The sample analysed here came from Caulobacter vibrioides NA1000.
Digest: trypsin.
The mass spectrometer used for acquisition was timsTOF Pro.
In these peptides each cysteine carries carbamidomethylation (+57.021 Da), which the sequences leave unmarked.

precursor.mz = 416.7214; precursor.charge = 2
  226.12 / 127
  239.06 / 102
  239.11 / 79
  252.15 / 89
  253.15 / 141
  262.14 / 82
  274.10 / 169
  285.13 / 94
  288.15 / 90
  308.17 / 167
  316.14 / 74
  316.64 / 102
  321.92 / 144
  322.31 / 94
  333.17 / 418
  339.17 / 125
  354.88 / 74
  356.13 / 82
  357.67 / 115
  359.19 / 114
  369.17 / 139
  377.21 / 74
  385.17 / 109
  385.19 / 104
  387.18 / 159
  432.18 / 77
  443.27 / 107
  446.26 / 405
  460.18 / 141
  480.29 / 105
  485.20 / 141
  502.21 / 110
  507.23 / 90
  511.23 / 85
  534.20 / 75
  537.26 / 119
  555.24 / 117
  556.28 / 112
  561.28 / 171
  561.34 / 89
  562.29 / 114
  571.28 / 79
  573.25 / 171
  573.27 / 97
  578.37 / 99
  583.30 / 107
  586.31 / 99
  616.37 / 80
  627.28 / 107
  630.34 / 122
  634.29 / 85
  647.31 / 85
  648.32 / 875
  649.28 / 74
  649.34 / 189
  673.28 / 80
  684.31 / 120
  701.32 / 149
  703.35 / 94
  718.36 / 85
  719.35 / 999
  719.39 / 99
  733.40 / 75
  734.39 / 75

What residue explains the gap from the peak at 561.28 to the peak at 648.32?
The distance between the peaks is 87.04, which fits the residue mass of serine (S), 87.03.

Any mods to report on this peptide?
None.

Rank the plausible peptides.
LASDIADK - secure

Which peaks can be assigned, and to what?
- y2+, 262.14
- internal ASD, 274.10
- y3-NH3+, 316.14
- y3+, 333.17
- a4+, 359.19
- b4-H2O+, 369.17
- b4+, 387.18
- y4+, 446.26
- y5+, 561.28
- y6+, 648.32
- y7+, 719.35

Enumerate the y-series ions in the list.
y2, y3, y4, y5, y6 and y7.

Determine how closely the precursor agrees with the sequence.
Expected m/z 416.7242; deviation -6.7 ppm.

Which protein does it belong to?
Cell shape-determining protein MreB (mreB, A0A0H3C7V4), residues 281 to 288.

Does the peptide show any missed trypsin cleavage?
None were missed.